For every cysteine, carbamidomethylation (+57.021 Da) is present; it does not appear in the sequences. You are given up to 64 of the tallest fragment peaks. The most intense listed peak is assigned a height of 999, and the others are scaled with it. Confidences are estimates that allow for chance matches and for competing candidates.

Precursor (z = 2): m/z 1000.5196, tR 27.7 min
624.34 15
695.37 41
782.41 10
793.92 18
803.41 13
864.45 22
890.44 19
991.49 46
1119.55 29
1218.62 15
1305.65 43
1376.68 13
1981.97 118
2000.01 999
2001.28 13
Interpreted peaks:
- b6, 624.34
- b7, 695.37
- b8, 782.41
- y15^2, 793.92
- y7, 803.41
- b9-17, 864.45
- y8, 890.44
- y9, 991.49
- y10, 1119.55
- y11, 1218.62
- y12, 1305.65
- y13, 1376.68
- precursor, 2000.01
Candidate peptides:
1. LADNPLASVQTSSNDAQIR 90%
Modified residues: none
Theoretical neutral mass: 1998.9970 Da
Bond coverage: 8 of 18
Order not fixed by the main ion series: L1-N4, P5-L6, S13-R19

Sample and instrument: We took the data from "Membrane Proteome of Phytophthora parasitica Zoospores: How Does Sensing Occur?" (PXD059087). The biological material was derived from Phytophthora nicotianae. Experimental condition: material: zoospore flagella membrane fraction; time: zoospore stage; medium: V8 liquid medium, then 2% water agar for 7 days, zoospores released in water; extract: membrane-enriched (Mem-PER), SDS-PAGE gel band in-gel tryptic digest. Proteolysis: trypsin. Data acquired on timsTOF Pro.